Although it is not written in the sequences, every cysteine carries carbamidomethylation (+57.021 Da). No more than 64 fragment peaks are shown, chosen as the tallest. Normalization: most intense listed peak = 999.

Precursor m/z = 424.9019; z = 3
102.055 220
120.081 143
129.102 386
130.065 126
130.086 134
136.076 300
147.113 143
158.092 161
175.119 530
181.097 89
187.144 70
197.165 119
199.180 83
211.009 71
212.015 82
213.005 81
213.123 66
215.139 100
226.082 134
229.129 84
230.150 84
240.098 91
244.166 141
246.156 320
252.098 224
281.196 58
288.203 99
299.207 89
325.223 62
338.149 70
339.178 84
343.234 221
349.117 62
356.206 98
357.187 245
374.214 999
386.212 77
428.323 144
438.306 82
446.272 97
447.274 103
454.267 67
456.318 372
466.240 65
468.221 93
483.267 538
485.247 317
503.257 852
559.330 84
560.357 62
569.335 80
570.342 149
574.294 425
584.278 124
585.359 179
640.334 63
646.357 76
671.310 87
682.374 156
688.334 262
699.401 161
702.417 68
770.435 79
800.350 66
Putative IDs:
* KTLIENAEQAR, 99%
Mods: none; Elemental formula: C53H93N17O19; Precursor mass error: +0.4 ppm; Bonds covered: 9 of 10; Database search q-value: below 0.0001; Measured neutral mass: 1271.684 Da; Order not shown by the fragments: K1-T2
Peaks accounted for: 102.055 = immonium E; 158.092 = y1-NH3+; 175.119 = y1+; 187.144 = internal TL-CO; 213.123 = b2-NH3+; 215.139 = internal TL; 229.129 = y2-NH3+; 230.150 = b2+; 246.156 = y2+; 325.223 = b3-H2O+; 343.234 = b3+; 356.206 = y3-H2O+; 357.187 = y3-NH3+; 374.214 = y3+; 428.323 = a4+; 438.306 = b4-H2O+; 456.318 = b4+; 485.247 = y4-H2O+; 503.257 = y4+; 574.294 = y5+; 585.359 = b5+; 671.310 = y6-NH3+; 682.374 = b6-NH3+; 688.334 = y6+; 699.401 = b6+; 770.435 = b7+; 800.350 = y7-NH3+

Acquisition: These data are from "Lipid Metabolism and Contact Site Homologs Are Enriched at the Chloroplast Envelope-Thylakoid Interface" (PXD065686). organism=Lathyrus oleraceus. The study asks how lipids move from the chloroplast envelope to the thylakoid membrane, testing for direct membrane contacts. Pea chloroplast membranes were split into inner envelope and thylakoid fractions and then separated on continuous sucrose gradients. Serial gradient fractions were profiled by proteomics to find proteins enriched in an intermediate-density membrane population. Sample details: material: chloroplast membrane fraction; extract: sucrose gradient membrane fraction, in-gel tryptic digest. Digest: trypsin. Acquisition instrument: Orbitrap Eclipse.